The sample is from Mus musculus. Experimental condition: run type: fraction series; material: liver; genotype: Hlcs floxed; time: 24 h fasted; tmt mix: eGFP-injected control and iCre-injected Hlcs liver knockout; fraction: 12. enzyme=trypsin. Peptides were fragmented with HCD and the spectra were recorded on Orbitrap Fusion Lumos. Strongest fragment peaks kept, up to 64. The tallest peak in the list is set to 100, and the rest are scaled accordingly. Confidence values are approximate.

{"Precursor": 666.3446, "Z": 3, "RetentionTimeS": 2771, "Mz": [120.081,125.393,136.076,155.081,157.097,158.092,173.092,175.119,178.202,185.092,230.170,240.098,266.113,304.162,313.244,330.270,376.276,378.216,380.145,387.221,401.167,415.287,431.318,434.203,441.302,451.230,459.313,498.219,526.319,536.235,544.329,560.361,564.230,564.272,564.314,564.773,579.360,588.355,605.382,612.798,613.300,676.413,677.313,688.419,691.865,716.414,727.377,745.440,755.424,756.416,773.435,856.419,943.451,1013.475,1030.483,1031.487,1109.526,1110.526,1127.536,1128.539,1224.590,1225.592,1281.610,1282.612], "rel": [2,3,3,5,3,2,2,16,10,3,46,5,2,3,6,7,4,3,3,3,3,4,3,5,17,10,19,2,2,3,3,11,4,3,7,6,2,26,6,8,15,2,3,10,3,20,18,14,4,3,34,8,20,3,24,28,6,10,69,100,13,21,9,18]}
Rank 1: K[TMT6plex]TEQGPPSSEYIFER (uncertain); [TMT6plex]-KTEQGPPSSEYIFER (uncertain)
Protein: Ornithine aminotransferase, mitochondrial (Oat, P29758)
Residues: 32-46
Protein's organism: Mus musculus
Observed mass: 1996.012 Da
Explained peaks under the best match: y1 175.119; y2 304.162; y3 451.230; y4 564.314; y5 727.377; y6 856.419; y7 943.451; y8 1030.483; y9 1127.536; y9++ 564.272; y10 1224.590; y10++ 612.798; y11 1281.610; b2 459.313; b3 588.355; b4 716.414; b5 773.435; b5++ 387.221; y1-NH3 158.092; y3-NH3 434.203; y9-H2O 1109.526; b2-H2O 441.302; b5-H2O 755.424; b5-NH3 756.416; b5-H2O++ 378.216; a1 330.270; a2 431.318; a3 560.361; a4 688.419; a5 745.440; int GP 155.081; int PS-CO 157.097; int PS 185.092; int SEY 380.145; int PSSE 401.167; int PPSSE 498.219; int PSSEY 564.230; int PSSEYI 677.313; immonium F 120.081; immonium Y 136.076; tag ion 230.170; y8 iso1 1031.487